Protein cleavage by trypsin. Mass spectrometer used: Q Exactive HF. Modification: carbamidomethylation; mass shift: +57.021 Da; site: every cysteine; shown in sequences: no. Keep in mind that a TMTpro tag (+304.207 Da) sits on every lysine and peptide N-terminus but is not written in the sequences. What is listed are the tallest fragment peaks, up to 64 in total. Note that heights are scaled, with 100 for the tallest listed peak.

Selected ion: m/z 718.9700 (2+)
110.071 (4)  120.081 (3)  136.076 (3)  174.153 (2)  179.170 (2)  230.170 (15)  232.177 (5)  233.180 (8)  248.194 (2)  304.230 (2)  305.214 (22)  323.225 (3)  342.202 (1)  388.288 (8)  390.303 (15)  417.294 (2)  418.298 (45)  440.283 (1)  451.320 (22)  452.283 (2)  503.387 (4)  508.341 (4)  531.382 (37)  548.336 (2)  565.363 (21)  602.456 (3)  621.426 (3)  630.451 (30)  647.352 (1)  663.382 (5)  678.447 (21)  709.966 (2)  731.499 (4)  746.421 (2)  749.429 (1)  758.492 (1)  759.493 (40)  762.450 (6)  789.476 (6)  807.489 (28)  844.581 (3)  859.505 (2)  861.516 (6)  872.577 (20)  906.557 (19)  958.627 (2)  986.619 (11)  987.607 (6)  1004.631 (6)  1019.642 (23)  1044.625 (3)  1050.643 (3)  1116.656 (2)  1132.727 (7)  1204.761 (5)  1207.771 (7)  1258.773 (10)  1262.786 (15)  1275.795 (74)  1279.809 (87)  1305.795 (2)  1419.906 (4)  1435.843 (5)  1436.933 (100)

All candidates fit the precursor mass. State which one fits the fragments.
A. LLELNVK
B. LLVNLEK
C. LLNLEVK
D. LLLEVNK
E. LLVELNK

Choose E, LLVELNK. b and y ion matches: 6 for A, 8 for B, 6 for C, 8 for D and 12 for E.

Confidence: confident
Fragment matches:
y(1): 451.320
y(2): 565.363
y(3): 678.447
y(4): 807.489
y(5): 906.557
y(6): 1019.642
b(1): 418.298
b(2): 531.382
b(3): 630.451
b(4): 759.493
b(5): 872.577
b(6): 986.619
y(2)-NH3: 548.336
y(4)-H2O: 789.476
a(1): 390.303
a(2): 503.387
a(3): 602.456
a(4): 731.499
a(5): 844.581
a(6): 958.627
precursor-H2O++: 709.966
precursor: 1436.933
internal LVE: 342.202
whole tag: 305.214